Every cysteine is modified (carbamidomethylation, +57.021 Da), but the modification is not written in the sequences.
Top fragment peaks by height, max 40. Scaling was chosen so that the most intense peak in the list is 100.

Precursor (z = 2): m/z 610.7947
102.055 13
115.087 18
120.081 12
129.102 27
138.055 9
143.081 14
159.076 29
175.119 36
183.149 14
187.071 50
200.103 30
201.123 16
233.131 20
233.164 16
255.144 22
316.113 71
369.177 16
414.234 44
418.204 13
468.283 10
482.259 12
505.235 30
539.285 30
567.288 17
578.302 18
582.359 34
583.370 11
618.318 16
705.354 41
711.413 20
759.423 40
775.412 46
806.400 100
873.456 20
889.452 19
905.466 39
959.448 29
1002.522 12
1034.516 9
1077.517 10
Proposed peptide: DAEVTSLSGGER
Confidence: 99%
Alternative assignments: none
PTMs: none
Theoretical neutral mass: 1219.5681 Da
Error: +5.6 ppm
Explained intensity: 45%
Cleavages seen: 8 of 11
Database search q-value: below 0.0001
Observed mass: 1219.575 Da
Peak assignments: immonium E (102.055), a2 (159.076), y1 (175.119), b2 (187.071), internal VT (201.123), b3 (316.113), y4 (418.204), y5 (505.235), y6 (618.318), y7 (705.354), y8 (806.400), y9 (905.466), y10 (1034.516)

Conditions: Protein digestion was performed with trypsin. For these measurements the instrument was Orbitrap Exploris 480 and fragmentation was done by HCD.